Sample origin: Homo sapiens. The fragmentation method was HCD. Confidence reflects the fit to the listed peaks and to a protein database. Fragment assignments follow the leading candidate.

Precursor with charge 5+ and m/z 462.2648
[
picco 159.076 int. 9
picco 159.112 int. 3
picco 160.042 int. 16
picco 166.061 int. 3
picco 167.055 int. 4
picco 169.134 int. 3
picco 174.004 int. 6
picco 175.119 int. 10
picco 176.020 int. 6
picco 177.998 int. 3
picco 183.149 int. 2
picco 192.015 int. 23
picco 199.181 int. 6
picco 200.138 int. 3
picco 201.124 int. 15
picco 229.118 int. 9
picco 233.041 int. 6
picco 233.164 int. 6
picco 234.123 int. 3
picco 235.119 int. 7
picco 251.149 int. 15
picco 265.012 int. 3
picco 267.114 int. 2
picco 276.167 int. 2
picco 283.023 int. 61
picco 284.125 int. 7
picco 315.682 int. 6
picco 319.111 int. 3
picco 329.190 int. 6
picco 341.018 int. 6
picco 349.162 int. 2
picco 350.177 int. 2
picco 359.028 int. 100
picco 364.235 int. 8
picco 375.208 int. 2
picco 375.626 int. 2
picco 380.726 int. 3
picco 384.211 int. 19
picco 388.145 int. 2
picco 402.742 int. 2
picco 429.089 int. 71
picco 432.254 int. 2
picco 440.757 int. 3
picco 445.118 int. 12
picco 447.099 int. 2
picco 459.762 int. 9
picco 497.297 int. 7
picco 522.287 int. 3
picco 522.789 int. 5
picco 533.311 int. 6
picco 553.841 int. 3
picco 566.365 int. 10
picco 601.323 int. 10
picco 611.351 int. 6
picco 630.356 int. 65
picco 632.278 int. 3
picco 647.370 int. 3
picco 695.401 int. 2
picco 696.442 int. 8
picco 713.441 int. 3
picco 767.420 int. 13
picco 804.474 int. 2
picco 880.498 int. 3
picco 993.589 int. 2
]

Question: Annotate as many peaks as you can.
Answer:
y_1+ 175.119
y_2+ 276.167
y_4+ 432.254
y_5+ 533.311
y_6+ 630.356
y_6++ 315.682
y_7+ 767.420
y_7++ 384.211
y_8+ 880.498
y_8++ 440.757
y_9+ 993.589
y_9++ 497.297
y_10++ 553.841
y_11++ 611.351
y_13++ 695.401
b_2+ 159.076
b_8+ 804.474
b_8++ 402.742
b_9++ 459.762
b_12++ 601.323
y_7-H2O++ 375.208
PAD internal 284.125
PHN internal 349.162
LLH internal 364.235
PHNPAD internal 632.278

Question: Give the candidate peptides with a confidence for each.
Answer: SALGLKPHNPADILLHPTGVTR (very high)

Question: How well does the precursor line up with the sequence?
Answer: That is an error of +0.7 ppm, since the calculated m/z is 462.2645.

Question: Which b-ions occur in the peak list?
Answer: b2, b8, b9 and b12.

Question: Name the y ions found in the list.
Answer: y1, y2, y4, y5, y6, y7, y8, y9, y10, y11 and y13.